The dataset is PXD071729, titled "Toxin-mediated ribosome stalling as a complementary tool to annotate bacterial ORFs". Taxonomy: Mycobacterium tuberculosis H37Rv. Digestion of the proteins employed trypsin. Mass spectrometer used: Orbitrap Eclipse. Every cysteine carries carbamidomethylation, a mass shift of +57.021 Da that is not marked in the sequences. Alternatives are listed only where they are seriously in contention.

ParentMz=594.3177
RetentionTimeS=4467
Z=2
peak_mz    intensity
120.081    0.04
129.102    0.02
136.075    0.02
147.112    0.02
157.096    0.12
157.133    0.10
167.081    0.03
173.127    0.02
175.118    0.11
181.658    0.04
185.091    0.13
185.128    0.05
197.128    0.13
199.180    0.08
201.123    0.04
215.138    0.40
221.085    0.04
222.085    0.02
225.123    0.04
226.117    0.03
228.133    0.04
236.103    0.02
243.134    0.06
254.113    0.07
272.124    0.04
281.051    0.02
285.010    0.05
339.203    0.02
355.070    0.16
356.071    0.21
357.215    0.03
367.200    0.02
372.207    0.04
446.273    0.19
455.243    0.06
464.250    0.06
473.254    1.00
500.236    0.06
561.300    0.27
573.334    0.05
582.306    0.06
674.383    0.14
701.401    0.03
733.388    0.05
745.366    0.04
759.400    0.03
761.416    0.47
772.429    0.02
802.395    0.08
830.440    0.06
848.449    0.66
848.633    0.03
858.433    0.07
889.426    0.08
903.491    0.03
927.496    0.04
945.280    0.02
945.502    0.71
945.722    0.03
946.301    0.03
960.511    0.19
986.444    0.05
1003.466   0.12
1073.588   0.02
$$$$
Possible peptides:
- ELPSSLDSALR | high
Modifications: none | Elemental formula: C50H86N14O19 | Precursor mass error: +1.2 ppm | Explained intensity: 70% | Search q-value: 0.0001 | Taxon: Mycobacterium tuberculosis | Precursor neutral mass: 1186.621 Da | Residues the ladder does not order: E1-L2, S8-L10
Fragment annotation: internal PS-CO (157.096); internal AL-CO (157.133); internal PS-H2O (167.081); internal SL-CO (173.127); y1 (175.118); internal PS (185.091); internal AL (185.128); internal SL (201.123); a2 (215.138); b2-H2O (225.123); b2 (243.134); internal PSS-H2O (254.113); internal PSS (272.124); y7-H2O++ (372.207); y4 (446.273); y9-H2O++ (464.250); y9++ (473.254); internal PSSLD (500.236); y5 (561.300); y6 (674.383); y7 (761.416); y8-H2O (830.440); y8 (848.449); y9-H2O (927.496); y9 (945.502)